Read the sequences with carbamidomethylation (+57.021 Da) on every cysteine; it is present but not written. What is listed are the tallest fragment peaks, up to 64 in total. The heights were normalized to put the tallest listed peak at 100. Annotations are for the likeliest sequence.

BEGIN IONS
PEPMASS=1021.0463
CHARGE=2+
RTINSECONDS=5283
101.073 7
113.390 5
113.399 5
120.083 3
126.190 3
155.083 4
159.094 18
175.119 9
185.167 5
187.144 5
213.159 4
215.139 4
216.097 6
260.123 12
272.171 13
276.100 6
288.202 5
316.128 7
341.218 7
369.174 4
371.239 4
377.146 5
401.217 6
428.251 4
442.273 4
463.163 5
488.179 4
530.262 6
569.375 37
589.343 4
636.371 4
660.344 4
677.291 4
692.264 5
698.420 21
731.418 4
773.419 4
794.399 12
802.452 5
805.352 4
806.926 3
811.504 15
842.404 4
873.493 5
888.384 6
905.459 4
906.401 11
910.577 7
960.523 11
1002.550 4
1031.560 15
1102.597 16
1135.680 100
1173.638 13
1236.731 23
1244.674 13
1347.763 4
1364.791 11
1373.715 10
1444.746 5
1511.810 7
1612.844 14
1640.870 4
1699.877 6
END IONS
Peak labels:
y1: 175.119
y2: 288.202
y5: 569.375
y6: 698.420
y7: 811.504
y8: 910.577
y10: 1135.680
y11: 1236.731
y12: 1364.791
y13: 1511.810
y14: 1640.870
b2: 215.139
b3: 401.217
b4: 530.262
b5: 677.291
b6: 805.352
b7: 906.401
y12-17: 1347.763
y15-17^2: 905.459
b7-64: 842.404
b7-18: 888.384
a2: 187.144
internal-VI: 213.159
internal-M[+15.9949]Q: 276.100
internal-WE: 316.128
internal-QVI: 341.218
internal-M[+15.9949]QT: 377.146
internal-WEM[+15.9949]: 463.163
imm(W): 159.094
Sequences that fit:
1. TLWEM[+15.9949]QTPQVIEPALLR, 99%
PTMs: oxidation on M5
Elemental formula: C92H149N23O27S
Monoisotopic mass: 2040.0714 Da
Bond coverage: 12 of 16
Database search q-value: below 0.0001
Neutral mass: 2040.078 Da

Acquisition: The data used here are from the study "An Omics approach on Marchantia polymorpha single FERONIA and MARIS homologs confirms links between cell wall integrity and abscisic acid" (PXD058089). Sample species: Marchantia polymorpha. The sample: run type: fraction series; material: thallus with rhizoids; pooled conditions: Tak-1, Tak-2, Mpfer-1, Mpmri-1; extract: strong cation exchange fractionation; fraction: SCX fraction 8. The sample was digested using trypsin. The measurements used Q Exactive Plus as the mass spectrometer and HCD for fragmentation.